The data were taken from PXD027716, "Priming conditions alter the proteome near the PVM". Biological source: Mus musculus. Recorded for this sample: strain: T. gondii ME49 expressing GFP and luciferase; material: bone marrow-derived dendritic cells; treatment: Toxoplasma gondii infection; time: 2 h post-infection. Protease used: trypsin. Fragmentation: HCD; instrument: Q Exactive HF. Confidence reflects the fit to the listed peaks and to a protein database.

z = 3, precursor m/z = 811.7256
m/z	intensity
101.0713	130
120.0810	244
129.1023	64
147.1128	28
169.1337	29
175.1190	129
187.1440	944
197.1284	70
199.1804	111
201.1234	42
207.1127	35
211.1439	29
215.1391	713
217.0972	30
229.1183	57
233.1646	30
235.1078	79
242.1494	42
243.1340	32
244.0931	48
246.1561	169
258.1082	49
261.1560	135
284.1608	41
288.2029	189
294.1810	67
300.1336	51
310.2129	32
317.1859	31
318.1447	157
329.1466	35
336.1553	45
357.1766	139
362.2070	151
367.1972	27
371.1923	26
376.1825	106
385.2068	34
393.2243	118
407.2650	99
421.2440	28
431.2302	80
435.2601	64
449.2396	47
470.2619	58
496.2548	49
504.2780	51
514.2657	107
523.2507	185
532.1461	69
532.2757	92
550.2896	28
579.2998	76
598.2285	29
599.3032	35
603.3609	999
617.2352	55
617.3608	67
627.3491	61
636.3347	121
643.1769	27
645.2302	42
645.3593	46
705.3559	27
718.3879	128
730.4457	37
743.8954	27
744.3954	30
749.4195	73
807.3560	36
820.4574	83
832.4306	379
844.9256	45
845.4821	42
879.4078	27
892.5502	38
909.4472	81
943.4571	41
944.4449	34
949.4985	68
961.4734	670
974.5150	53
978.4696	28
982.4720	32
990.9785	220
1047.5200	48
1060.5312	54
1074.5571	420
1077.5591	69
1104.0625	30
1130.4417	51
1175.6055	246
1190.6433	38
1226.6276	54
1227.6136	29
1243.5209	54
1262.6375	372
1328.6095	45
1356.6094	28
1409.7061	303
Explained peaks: 120.0810 -> F immonium; 523.2507 -> y4; 357.1766 -> b3; 261.1560 -> y2; 101.0713 -> Q immonium; 636.3347 -> y5; 376.1825 -> y3; 820.4574 -> y7; 749.4195 -> y6; 1077.5591 -> y9; 949.4985 -> y8; 129.1023 -> y1-H2O; 470.2619 -> b4; 229.1183 -> b2; 1060.5312 -> y9-NH3; 1243.5209 -> b10; 1130.4417 -> b9; 1328.6095 -> a11; 201.1234 -> a2; 1190.6433 -> y10; 807.3560 -> b13^2; 599.3032 -> b5; 1356.6094 -> b11; 147.1128 -> y1
Ranking:
  IDQLEC(triox)DHQLIQEALIFDNK	85%
Modified residues: trioxidation on C6
Theoretical neutral mass: 2432.1530 Da
Backbone bonds with an ion: 15 of 19
Protein match: Alpha-actinin-1 (Actn1, Q7TPR4)
Position in protein: 685-704
Species: Mus musculus
Observed mass: 2432.155 Da
Order not shown by the fragments: I1-D2, C6-Q9